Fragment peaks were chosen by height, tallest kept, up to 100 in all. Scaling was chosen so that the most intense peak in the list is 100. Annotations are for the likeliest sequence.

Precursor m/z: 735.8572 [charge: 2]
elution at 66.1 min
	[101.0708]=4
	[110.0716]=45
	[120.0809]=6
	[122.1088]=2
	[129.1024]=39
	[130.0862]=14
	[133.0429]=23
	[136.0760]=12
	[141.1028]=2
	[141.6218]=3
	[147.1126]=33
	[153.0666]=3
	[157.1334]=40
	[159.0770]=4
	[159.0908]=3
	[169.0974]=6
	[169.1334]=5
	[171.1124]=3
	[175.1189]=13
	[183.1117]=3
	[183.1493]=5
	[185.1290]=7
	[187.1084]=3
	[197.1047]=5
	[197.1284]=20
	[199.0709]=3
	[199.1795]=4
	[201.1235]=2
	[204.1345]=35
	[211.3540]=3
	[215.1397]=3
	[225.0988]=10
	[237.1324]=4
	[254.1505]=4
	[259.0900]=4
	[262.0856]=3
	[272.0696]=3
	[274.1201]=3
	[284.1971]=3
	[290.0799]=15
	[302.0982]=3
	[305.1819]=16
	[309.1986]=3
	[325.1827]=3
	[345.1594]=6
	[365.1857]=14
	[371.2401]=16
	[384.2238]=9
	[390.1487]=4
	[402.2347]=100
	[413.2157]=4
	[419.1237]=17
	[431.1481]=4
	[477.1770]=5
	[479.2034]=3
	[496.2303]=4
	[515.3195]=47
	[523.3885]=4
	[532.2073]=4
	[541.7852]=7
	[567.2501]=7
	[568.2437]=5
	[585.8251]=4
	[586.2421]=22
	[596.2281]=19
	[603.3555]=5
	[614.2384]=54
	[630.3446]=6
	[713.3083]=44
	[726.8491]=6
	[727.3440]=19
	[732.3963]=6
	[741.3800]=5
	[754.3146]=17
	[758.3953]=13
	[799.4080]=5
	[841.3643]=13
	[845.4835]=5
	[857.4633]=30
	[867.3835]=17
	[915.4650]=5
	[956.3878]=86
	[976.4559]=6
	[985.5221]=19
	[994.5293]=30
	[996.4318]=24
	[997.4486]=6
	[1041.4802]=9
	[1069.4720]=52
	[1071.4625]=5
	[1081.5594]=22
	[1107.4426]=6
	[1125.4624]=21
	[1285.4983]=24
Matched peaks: Q immonium 101.07; H immonium 110.07; F immonium 120.08; y1-H2O 129.10; y1-NH3 130.09; y1 147.11; int(TG) 159.08; y2-NH3 187.11; int(SH-CO) 197.10; y2 204.13; int(SH) 225.10; int(HV) 237.13; y3 305.18; y4-H2O 384.22; b3 390.15; y4 402.23; b4 477.18; y5 515.32; a5 586.24; b5-H2O 596.23; b5 614.24; y6 630.34; b6 713.31; prec-H2O(2+) 726.85; prec-NH3(2+) 727.34; y7-NH3 741.38; y7 758.40; b7 841.36; y8 857.46; b8 956.39; y9 994.53; a9 1041.48; b9 1069.47; y10 1081.56
Candidate peptides:
  C(pyrocam)FVSHVQDLPTGK | 0.70
Observed mass: 1469.700 Da

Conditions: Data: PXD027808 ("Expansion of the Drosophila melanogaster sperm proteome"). Sample species: Drosophila melanogaster. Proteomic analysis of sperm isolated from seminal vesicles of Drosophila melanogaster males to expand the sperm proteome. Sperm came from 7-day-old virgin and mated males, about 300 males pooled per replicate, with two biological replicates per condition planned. Recorded for this sample: strain: w1118; material: sperm from seminal vesicles; time: 7 days old; medium: cornmeal medium. Enzyme used for proteolysis: trypsin. MS/MS acquired on Q Exactive.